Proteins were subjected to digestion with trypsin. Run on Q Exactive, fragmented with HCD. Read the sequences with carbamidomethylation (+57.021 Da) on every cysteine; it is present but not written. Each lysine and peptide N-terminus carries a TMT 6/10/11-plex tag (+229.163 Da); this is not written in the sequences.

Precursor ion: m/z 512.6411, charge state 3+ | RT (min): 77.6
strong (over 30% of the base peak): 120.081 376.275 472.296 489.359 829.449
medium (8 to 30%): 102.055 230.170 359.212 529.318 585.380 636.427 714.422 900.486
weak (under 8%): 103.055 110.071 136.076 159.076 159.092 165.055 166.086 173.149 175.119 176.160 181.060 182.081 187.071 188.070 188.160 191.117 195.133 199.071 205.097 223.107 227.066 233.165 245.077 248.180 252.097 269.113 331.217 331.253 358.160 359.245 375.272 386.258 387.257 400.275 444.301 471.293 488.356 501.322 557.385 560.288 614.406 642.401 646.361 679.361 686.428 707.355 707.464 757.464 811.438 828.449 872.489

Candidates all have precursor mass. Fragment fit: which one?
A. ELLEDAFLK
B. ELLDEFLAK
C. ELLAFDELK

A fits best.

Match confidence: high
Matched peaks: 102.055 imm. E, 120.081 imm. F, 159.076 internal DA-CO, 187.071 internal DA, 227.066 internal ED-H2O, 230.170 intact tag, 245.077 internal ED, 331.217 a1, 358.160 internal LED, 359.212 b1, 359.245 y1-NH3, 376.275 y1, 444.301 a2, 472.296 b2, 489.359 y2, 557.385 a3, 585.380 b3, 636.427 y3, 686.428 a4, 707.464 y4, 714.422 b4, 811.438 b5-H2O, 829.449 b5, 872.489 a6, 900.486 b6